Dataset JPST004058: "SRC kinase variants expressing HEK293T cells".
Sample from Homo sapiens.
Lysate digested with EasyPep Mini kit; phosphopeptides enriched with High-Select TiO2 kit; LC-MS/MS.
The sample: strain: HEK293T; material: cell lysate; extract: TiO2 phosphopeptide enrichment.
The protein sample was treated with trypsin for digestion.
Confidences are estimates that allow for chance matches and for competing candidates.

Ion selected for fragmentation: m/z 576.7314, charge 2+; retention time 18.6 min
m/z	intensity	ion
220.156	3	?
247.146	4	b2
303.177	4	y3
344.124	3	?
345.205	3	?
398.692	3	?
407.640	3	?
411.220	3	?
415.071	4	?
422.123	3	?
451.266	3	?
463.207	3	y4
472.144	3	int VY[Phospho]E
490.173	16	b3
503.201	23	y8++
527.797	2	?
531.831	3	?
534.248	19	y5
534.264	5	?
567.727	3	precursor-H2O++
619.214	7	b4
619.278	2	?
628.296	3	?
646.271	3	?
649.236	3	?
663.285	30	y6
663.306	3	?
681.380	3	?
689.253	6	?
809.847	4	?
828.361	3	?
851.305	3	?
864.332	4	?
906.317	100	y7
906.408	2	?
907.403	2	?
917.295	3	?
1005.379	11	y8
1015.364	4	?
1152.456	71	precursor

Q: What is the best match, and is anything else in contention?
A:
* FVY[Phospho]EAC[Carbamidomethyl]GAR | firm

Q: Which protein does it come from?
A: DDB1- and CUL4-associated factor 8 (DCAF8, Q5TAQ9), residues 169 to 177 (shared; other genes: 2).

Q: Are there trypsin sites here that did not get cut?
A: No missed cleavages.

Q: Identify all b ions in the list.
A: b2, b3 and b4.